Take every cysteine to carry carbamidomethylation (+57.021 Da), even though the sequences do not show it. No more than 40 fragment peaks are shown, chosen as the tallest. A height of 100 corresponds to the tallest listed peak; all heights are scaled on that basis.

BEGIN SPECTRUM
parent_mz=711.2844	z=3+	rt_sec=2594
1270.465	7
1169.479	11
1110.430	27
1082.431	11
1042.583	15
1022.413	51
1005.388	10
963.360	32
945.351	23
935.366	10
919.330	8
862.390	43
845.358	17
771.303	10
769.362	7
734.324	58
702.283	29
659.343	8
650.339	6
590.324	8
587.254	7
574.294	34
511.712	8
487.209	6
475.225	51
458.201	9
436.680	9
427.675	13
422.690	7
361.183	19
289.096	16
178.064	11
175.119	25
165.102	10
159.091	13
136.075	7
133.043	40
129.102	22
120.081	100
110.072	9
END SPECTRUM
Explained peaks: 175.119 [y1 +R]; 361.183 [y3 +GE]; 475.225 [y4 +N]; 574.294 [y5 +V]; 734.324 [y6 +C]; 862.390 [y7 +Q]; 1022.413 [y8 +C]; 511.712 [y8(2+)]; 1169.479 [y9 +F]; 587.254 [b4]; 702.283 [b5 +D]; 963.360 [b7 +CT]; 1110.430 [b8 +F]; 1270.465 [b9 +C]; 458.201 [y4-NH3]; 845.358 [y7-NH3]; 422.690 [y7-H2O(2+)]; 1005.388 [y8-NH3]; 945.351 [b7-H2O]; 935.366 [a7]; 1082.431 [a8]; 289.096 [int(CQ)]; 120.081 [imm(F)]; 133.043 [imm(C(cam))]; 159.091 [imm(W)]
First choice: WREDDCTFCQCVNGER
Probability correct: 99%
Theoretical neutral mass: 2130.8306 Da
Mass error: +0.4 ppm
Cleavages seen: 10 of 15
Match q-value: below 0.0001
From protein: Cysteine-rich motor neuron 1 protein (CRIM1, Q9NZV1)
Position in protein: 416-431
Residues whose order the peaks leave open: W1-D4, C6-T7, G14-E15

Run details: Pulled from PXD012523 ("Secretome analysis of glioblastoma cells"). Sample source (organism): Homo sapiens. Conditions of this sample: strain: LN308 glioblastoma cell line; material: conditioned medium (secretome); medium: serum-free DMEM; extract: ethanol-precipitated proteins, tryptic digest. Digestion protease: trypsin. Instrument: Q Exactive, HCD.